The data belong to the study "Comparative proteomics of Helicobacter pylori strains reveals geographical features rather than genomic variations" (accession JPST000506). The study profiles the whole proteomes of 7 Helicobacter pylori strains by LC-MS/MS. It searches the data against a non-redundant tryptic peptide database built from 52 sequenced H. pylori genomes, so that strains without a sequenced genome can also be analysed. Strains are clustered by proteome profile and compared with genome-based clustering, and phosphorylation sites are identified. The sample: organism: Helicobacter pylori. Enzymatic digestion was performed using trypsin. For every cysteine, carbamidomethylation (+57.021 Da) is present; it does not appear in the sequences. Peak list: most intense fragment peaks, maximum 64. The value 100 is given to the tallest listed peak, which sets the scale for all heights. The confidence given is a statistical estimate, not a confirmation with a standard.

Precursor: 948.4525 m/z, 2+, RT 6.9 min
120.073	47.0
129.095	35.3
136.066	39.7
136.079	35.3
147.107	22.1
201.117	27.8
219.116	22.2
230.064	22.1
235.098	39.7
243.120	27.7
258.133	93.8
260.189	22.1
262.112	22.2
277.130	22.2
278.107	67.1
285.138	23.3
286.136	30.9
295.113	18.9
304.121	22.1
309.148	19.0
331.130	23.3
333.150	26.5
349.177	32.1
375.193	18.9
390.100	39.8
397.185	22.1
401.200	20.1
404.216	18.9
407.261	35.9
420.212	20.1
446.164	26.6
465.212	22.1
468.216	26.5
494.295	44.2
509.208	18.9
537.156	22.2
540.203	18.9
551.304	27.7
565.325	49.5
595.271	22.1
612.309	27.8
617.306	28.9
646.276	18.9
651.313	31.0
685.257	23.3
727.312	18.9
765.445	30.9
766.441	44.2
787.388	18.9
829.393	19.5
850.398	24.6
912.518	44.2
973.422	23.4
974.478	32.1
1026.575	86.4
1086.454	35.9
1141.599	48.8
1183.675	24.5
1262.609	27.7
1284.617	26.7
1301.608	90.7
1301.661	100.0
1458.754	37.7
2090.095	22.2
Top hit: FAYGGVCN(+0.98)NFSIASFLK [80%] or FAYGGVCNN(+0.98)FSIASFLK [20%]
The fragments leave the site open.
Annotation, assuming the first:
407.261 y_3
494.295 y_4
565.325 y_5
765.445 y_7
912.518 y_8
1026.575 y_9
1141.599 y_10
1301.608 y_11
651.313 y_11^2
219.116 b_2
1284.617 y_11-NH3
136.079 imm. Y